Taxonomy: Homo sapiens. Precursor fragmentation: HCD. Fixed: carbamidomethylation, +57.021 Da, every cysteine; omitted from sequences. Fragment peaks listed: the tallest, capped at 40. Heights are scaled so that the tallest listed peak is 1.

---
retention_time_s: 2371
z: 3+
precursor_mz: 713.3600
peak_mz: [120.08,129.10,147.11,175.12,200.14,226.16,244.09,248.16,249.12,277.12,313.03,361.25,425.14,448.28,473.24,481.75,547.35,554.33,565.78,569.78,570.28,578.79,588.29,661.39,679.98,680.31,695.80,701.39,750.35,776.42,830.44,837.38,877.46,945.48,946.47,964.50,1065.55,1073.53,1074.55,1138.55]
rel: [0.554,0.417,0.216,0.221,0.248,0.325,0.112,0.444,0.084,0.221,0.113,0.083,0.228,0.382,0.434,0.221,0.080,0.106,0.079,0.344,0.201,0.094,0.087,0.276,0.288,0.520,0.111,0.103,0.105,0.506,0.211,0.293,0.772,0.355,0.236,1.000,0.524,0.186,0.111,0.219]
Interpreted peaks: 120.08 [imm F] | 129.10 [y1-H2O] | 147.11 [y1] | 226.16 [b2] | 244.09 [internal DQ] | 248.16 [y2] | 249.12 [internal FE-CO] | 277.12 [internal FE] | 361.25 [y3] | 448.28 [y4] | 473.24 [b8++] | 547.35 [y5] | 554.33 [b5] | 578.79 [b10-H2O++] | 661.39 [y6] | 701.39 [b6] | 776.42 [y7] | 830.44 [b7] | 837.38 [b15-NH3++] | 877.46 [y8] | 945.48 [b8] | 964.50 [y9] | 1065.55 [y10] | 1073.53 [b9]
What it could be:
1. PKTLNFEDQTSTDNVSITK: very strong, 99%
Precursor mass error: +2.0 ppm
Share of listed intensity explained: 70%
From protein: Zinc finger C3H1 domain-containing protein (ZFC3H1, O60293)
Protein's organism: Homo sapiens
Order not fixed by the main ion series: P1-K2, T3-N5